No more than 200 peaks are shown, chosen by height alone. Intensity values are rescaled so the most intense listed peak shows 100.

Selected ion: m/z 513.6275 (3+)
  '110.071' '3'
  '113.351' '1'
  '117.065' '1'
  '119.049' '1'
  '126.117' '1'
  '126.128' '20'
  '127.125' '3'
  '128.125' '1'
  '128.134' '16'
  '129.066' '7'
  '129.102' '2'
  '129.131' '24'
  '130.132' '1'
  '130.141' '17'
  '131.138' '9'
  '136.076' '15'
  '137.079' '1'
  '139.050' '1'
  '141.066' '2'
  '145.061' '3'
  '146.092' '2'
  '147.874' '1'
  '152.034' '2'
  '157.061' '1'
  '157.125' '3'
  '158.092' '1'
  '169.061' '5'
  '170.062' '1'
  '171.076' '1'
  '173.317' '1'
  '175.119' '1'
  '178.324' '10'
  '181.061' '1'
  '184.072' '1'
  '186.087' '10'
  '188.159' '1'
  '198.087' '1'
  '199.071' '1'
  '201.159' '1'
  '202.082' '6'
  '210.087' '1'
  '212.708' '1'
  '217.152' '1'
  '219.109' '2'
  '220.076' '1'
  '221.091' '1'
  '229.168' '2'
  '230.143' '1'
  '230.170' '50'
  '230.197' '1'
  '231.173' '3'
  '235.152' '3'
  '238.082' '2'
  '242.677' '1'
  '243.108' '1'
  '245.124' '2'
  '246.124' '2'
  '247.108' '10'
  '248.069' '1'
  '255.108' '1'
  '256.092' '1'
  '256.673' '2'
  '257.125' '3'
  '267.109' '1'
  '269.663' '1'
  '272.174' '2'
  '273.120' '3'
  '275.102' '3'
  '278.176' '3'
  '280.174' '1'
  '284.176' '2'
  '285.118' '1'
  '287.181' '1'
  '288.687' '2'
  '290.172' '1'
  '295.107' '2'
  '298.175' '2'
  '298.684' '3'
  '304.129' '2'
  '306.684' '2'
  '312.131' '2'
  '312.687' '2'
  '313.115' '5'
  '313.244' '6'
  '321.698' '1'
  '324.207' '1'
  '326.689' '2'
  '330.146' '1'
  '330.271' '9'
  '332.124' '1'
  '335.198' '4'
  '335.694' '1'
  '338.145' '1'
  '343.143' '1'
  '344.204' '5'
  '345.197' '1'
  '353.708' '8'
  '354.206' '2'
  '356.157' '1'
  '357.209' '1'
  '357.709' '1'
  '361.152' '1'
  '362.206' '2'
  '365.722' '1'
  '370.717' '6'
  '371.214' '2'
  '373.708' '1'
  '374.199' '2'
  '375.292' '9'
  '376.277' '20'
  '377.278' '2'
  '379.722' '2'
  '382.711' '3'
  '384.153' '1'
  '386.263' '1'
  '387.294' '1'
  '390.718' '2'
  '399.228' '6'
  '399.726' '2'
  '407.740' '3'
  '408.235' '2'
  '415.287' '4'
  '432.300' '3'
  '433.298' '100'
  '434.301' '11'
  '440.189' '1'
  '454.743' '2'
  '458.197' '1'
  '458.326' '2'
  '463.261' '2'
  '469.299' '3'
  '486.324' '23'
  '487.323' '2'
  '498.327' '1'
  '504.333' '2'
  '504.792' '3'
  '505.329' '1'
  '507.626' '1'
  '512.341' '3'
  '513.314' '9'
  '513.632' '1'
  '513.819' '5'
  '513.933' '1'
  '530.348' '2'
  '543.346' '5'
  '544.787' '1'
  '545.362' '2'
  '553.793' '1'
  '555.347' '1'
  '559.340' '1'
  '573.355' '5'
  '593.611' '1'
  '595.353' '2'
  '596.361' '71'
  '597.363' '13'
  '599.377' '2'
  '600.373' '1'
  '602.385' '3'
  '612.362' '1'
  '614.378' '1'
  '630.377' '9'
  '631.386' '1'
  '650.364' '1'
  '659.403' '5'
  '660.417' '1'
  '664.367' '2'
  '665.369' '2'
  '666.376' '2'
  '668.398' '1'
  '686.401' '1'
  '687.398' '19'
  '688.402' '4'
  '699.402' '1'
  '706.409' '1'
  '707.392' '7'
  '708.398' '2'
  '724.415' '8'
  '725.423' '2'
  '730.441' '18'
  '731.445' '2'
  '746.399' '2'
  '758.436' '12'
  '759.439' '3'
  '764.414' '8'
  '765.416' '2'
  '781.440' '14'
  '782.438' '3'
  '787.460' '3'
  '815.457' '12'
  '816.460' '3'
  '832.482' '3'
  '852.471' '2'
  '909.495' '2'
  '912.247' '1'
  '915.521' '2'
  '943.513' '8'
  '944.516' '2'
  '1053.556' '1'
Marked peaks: 117.065 = internal SG-CO; 126.117 = reporter ion; 126.128 = reporter ion; 127.125 = reporter ion; 128.125 = reporter ion; 128.134 = reporter ion; 129.066 = internal GA; 129.131 = reporter ion; 130.132 = reporter ion; 130.141 = reporter ion; 131.138 = reporter ion; 136.076 = imm(Y); 137.079 = imm(Y) iso1; 145.061 = internal SG; 158.092 = internal GQ-CO; 184.072 = internal SGG-H2O; 186.087 = internal GQ; 202.082 = internal SGG; 217.152 = y2++; 221.091 = internal YG; 230.170 = cleaved tag; 231.173 = cleaved tag iso1; 235.152 = b2-NH3++; 243.108 = internal GGAG; 255.108 = internal QSG-H2O; 257.125 = internal AGQ; 273.120 = internal QSG; 278.176 = b3-H2O++; 287.181 = b3++; 290.172 = y3-NH3++; 298.684 = y3++; 306.684 = b4-H2O++; 330.271 = a1; 335.198 = b5-H2O++; 335.694 = b5-NH3++; 344.204 = b5++; 370.717 = b6-H2O++; 376.277 = y1; 377.278 = y1 iso1; 379.722 = b6++; 382.711 = y5-NH3++; 399.228 = b7-H2O++; 399.726 = b7-H2O++ iso1; 408.235 = b7++; 415.287 = y2-H2O; 433.298 = y2; 434.301 = y2 iso1; 458.326 = a2; 463.261 = b8-H2O++; 469.299 = b2-NH3; 486.324 = b2; 487.323 = b2 iso1; 507.626 = prec-H2O+++; 544.787 = b9-H2O++; 545.362 = a3; 553.793 = b9++; 555.347 = b3-H2O; 573.355 = b3; 596.361 = y3; 597.363 = y3 iso1; 602.385 = a4; 612.362 = b4-H2O; 630.377 = b4; 631.386 = b4 iso1; 659.403 = a5; 687.398 = b5; 688.402 = b5 iso1; 706.409 = y4-H2O; 707.392 = y4-NH3; 708.398 = y4-NH3 iso1; 724.415 = y4; 725.423 = y4 iso1; 730.441 = a6; 731.445 = a6 iso1; 758.436 = b6; 759.439 = b6 iso1; 764.414 = y5-NH3; 765.416 = y5-NH3 iso1; 781.440 = y5; 782.438 = y5 iso1; 787.460 = a7; 815.457 = b7; 816.460 = b7 iso1; 852.471 = y6; 909.495 = y7; 915.521 = a8; 943.513 = b8; 944.516 = b8 iso1; 1053.556 = y9
Peptide call: K[+229.1629]QSGGAGQYGK[+229.1629] - 95%
Molecular formula: C61[13C]8H113N17[15N]2O20 | Precursor mass error: -0.8 ppm | Backbone bonds with an ion: 9 of 10 | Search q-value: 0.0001 | Taxon: Homo sapiens | Neutral mass: 1537.861 Da

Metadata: Derived from Homo sapiens. Recorded for this sample: material: cultured cells. Proteolysis: trypsin. Peptides were fragmented with HCD and the spectra were recorded on Orbitrap Fusion Lumos.